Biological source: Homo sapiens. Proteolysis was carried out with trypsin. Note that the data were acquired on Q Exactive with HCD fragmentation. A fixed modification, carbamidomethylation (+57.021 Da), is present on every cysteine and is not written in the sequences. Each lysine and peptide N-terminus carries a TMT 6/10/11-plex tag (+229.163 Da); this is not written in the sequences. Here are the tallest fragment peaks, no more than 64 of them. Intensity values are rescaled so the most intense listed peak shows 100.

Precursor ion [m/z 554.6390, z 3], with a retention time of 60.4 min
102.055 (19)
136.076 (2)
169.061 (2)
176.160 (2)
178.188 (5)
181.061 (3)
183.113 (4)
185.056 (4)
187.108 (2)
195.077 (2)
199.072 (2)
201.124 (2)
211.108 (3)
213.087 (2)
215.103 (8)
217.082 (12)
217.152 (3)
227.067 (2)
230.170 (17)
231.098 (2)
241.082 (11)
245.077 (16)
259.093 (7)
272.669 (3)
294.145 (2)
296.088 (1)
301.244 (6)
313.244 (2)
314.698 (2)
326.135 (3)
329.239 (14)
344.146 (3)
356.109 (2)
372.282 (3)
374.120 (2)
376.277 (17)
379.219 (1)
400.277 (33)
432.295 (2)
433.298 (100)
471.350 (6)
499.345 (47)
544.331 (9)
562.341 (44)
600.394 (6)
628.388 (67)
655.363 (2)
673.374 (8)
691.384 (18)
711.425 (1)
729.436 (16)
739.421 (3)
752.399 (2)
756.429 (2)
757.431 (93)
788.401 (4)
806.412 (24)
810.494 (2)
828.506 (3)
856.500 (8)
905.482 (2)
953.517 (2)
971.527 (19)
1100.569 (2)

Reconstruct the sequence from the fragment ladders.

With a charge of 3+, the precursor at m/z 554.6390 amounts to 1660.895 Da as a neutral molecule.

y series (read from the C-terminus; start 19.018, water plus a proton):
y1 376.277: +357.259 = K(+229.16)
y2 433.298: +57.021 = G
y3 562.341: +129.043 = E
y4 691.384: +129.043 = E
y5 806.412: +115.028 = D
y6 905.482: +99.070 = V
Spacing between the final y ion and MH+: 756.42 = an unread stretch

With a proton (1.007) as the starting point, the b ladder from the N-terminus reads:
b1 329.239: +328.232 = V with the terminal +229.16
b2 400.277: +71.038 = A
b3 499.345: +99.068 = V
b4 628.388: +129.043 = E
b5 757.431: +129.043 = E
b6 856.500: +99.069 = V
b7 971.527: +115.027 = D
b8 1100.569: +129.042 = E
Taking water and the last b ion from MH+ leaves 543.32 = possibly K(+229.16) + W

We match the spectrum to VAVEEVDEEGK, calculated mass 1660.893 Da.

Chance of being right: 99%
Fragment assignments: 376.277 y1 | 433.298 y2 | 217.152 y2++ | 562.341 y3 | 691.384 y4 | 806.412 y5 | 905.482 y6 | 329.239 b1 | 400.277 b2 | 499.345 b3 | 628.388 b4 | 757.431 b5 | 856.500 b6 | 971.527 b7 | 1100.569 b8 | 544.331 y3-H2O | 272.669 y3-H2O++ | 673.374 y4-H2O | 788.401 y5-H2O | 739.421 b5-H2O | 953.517 b7-H2O | 301.244 a1 | 372.282 a2 | 471.350 a3 | 600.394 a4 | 729.436 a5 | 828.506 a6 | 187.108 int(VD-CO) | 215.103 int(VD) | 217.082 int(DE-CO) | 227.067 int(DE-H2O) | 231.098 int(EE-CO) | 241.082 int(EE-H2O) | 245.077 int(DE) | 259.093 int(EE) | 326.135 int(EVD-H2O) | 344.146 int(EVD) | 356.109 int(DEE-H2O) | 374.120 int(DEE) | 102.055 imm. E | 230.170 whole tag